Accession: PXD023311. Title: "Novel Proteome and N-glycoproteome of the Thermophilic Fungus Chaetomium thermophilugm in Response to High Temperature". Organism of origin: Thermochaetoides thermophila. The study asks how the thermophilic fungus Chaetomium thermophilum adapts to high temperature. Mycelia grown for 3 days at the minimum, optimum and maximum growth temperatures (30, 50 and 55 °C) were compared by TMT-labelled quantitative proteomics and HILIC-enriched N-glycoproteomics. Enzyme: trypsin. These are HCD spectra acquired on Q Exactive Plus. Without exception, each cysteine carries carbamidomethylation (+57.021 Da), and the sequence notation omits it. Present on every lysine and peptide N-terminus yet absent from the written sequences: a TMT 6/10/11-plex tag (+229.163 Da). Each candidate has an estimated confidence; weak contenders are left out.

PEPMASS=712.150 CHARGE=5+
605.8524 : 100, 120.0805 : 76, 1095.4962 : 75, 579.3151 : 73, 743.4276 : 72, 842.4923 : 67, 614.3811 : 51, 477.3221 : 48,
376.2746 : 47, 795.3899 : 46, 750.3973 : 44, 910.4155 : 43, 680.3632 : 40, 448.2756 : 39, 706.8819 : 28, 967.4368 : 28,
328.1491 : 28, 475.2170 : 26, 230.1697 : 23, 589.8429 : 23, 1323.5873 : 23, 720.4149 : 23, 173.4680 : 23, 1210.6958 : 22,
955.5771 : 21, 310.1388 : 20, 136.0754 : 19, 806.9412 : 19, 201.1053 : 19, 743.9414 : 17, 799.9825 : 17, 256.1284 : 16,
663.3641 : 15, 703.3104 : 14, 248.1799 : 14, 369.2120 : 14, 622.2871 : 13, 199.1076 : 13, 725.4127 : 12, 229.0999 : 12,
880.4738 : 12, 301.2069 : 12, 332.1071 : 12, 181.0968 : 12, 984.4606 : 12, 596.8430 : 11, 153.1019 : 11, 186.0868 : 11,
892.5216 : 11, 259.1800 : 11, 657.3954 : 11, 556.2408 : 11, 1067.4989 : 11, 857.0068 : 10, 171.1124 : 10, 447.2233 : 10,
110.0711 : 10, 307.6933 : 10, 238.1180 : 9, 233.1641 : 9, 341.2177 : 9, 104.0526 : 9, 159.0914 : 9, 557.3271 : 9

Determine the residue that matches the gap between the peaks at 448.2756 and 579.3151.
Gap of 131.0395 observed, consistent with residue mass 131.0405 for methionine (M).

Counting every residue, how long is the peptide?
A total of 28 residues.

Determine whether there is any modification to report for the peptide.
No reportable modification.

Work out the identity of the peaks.
605.8524 [y9++], 120.0805 [F immonium], 1095.4962 [b8+], 579.3151 [b3+], 743.4276 [y4+], 842.4923 [y5+], 614.3811 [y3+], 477.3221 [y2+], 376.2746 [y1+], 795.3899 [b5+], 750.3973 [y12++], 910.4155 [b6+], 680.3632 [b4+], 448.2756 [b2+], 706.8819 [y11++], 967.4368 [b7+], 328.1491 [int(PTE)], 475.2170 [int(PTEF)], 230.1697 [intact tag], 1323.5873 [b10+], 1210.6958 [y9+], 955.5771 [y6+], 310.1388 [int(PTE-H2O)], 806.9412 [y13++], 201.1053 [int(PM-CO)], 256.1284 [int(PSA)], 663.3641 [y10++], 703.3104 [int(PMPTEF)], 369.2120 [int(PSAI)], 622.2871 [int(PTEFF)], 199.1076 [int(PT)], 725.4127 [y4-H2O+], 229.0999 [int(PM)], 880.4738 [y14++], 301.2069 [b1+], 332.1071 [int(TDD)], 181.0968 [int(PT-H2O)], 596.8430 [y9-H2O++], 186.0868 [int(GQ)], 556.2408 [int(PMPTE)], 1067.4989 [a8+], 171.1124 [int(PT-CO)], 110.0711 [H immonium], 307.6933 [y3++], 238.1180 [int(PSA-H2O)], 104.0526 [M immonium], 557.3271 [y8++]

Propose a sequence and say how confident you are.
AFMTDDGQPMPTEFFLSSDPSAIVEHTK
Probability: 99%

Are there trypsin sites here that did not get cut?
No, none.

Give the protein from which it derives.
glutamine--fructose-6-phosphate transaminase (isomerizing) (CTHT_0003740, G0RZP9, Chaetomium thermophilum), residues 314 to 341.